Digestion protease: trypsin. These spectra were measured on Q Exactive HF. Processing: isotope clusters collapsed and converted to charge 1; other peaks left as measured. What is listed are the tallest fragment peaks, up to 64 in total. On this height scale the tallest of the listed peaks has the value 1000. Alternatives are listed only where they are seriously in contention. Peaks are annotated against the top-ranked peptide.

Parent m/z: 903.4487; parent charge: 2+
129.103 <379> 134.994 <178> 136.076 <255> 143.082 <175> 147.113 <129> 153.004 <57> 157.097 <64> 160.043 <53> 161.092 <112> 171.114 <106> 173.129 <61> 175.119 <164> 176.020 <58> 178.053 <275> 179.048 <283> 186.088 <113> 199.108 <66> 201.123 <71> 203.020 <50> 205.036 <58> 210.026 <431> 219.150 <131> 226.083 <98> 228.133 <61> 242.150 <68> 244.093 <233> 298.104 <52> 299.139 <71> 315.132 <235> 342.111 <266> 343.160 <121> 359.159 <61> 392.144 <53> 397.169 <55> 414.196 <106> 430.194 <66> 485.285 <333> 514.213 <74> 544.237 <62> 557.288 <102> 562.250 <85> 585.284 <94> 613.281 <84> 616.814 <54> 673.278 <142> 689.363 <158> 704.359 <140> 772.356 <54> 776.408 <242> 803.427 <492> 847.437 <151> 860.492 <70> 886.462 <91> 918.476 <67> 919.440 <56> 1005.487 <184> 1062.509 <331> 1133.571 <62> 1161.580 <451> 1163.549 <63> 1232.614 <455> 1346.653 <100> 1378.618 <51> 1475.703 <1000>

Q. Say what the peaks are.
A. 161.092 y2 +AA, 557.288 b5, 704.359 b6 +F, 803.427 b7 +V, 1005.487 b9 +SD, 1062.509 b10 +G, 1161.580 b11 +V, 1232.614 b12 +A, 616.814 b12(2+), 1346.653 b13 +N, 1475.703 b14 +E, 143.082 y2-18, 228.133 GVA internal, 242.150 VAA internal, 315.132 ANE internal, 343.160 NEV internal, 392.144 DEF internal, 414.196 VANE internal

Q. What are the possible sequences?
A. KIADEFVSDGVANEVAAA [confident]

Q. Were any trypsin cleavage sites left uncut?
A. 1 in total, after K1.

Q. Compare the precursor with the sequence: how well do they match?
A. Compared with the calculated m/z (903.4494), the error amounts to -0.8 ppm.

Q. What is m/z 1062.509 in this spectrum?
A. Ion b10 is the peak at m/z 1062.509: the first 10 residues (KIADEFVSDG), charge 1+.